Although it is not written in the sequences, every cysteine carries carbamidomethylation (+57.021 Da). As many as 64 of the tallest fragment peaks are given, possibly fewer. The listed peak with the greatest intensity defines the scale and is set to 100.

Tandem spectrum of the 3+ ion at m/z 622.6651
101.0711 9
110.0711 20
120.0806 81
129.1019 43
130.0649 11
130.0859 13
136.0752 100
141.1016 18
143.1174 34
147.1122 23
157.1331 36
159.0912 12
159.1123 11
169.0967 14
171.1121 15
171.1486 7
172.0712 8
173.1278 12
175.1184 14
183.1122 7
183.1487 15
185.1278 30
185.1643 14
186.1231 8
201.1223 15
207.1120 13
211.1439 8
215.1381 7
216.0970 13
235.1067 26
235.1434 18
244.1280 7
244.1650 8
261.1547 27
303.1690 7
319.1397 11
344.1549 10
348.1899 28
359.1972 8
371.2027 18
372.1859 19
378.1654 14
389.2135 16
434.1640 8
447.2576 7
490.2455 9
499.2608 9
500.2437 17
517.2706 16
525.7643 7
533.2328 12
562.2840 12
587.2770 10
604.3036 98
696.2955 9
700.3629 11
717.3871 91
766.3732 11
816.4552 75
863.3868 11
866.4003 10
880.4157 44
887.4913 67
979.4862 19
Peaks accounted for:
- 147.11: y1 +K
- 261.15: y2 +N
- 389.21: y3 +Q
- 517.27: y4 +Q
- 604.30: y5 +S
- 717.39: y6 +L
- 359.20: y6++
- 816.46: y7 +V
- 887.49: y8 +A
- 185.13: b2 +IA
- 348.19: b3 +Y
- 447.26: b4 +V
- 562.28: b5 +D
- 766.37: b7 +FG
- 880.42: b8 +N
- 979.49: b9 +V
- 129.10: y1-H2O
- 130.09: y1-NH3
- 244.13: y2-NH3
- 371.20: y3-H2O
- 372.19: y3-NH3
- 499.26: y4-H2O
- 500.24: y4-NH3
- 587.28: y5-NH3
- 700.36: y6-NH3
- 863.39: b8-NH3
- 157.13: a2
- 143.12: int(VA-CO)
- 171.11: int(VA)
- 172.07: int(GN)
- 173.13: int(LS-CO)
- 183.11: int(LS-H2O)
- 201.12: int(LS)
- 207.11: int(AY-CO)
- 216.10: int(SQ)
- 235.11: int(AY)
- 319.14: int(FGN)
- 344.15: int(SQQ)
- 378.17: int(YVD)
- 434.16: int(DFGN)
- 101.07: imm. Q
- 120.08: imm. F
- 136.08: imm. Y
Potential peptides:
* IAYVDFGNVAVLSQQNK: confident, 99%
Formula: C84H132N22O26 | Error: +2.8 ppm | Intensity explained: 83% | Cleavages seen: 14 of 16

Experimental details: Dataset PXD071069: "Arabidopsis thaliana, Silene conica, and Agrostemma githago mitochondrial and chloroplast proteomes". Sample details: organism: Arabidopsis thaliana; strain: Col-0; material: purified chloroplasts from rosette leaves; time: about 9 weeks after sowing; medium: potting mix, short day (10 h light); extract: PreOmics iST lysis, S-trap tryptic digest. The digesting enzyme was trypsin. Run on Q Exactive HF, fragmented with HCD.